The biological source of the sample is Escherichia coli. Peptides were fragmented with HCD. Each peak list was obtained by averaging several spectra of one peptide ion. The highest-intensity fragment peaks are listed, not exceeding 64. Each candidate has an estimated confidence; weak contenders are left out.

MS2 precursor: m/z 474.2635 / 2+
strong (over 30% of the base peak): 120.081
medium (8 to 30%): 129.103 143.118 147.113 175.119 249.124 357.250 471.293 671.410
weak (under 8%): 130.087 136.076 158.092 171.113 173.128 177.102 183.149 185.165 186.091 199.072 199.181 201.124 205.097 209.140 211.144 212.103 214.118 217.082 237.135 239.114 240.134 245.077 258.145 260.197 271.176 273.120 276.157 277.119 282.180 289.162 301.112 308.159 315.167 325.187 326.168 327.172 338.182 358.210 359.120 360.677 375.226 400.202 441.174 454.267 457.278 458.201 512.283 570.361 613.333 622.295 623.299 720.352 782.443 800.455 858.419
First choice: FETVNPLK (very high, 99%)
Monoisotopic mass: 946.5124 Da
Matched intensity: 63%
From protein: D-alanyl-D-alanine carboxypeptidase DacA (dacA, P0AEB2)
Ions assigned:
m/z 120.081: F immonium
m/z 129.103: y1-H2O
m/z 130.087: y1-NH3
m/z 147.113: y1
m/z 173.128: int(TV-CO)
m/z 183.149: int(PL-CO)
m/z 201.124: int(TV)
m/z 211.144: int(PL)
m/z 212.103: int(NP)
m/z 214.118: int(VN)
m/z 249.124: a2
m/z 260.197: y2
m/z 277.119: b2
m/z 315.167: int(TVN)
m/z 325.187: int(NPL)
m/z 357.250: y3
m/z 454.267: y4-NH3
m/z 471.293: y4
m/z 570.361: y5
m/z 671.410: y6
m/z 782.443: y7-H2O
m/z 800.455: y7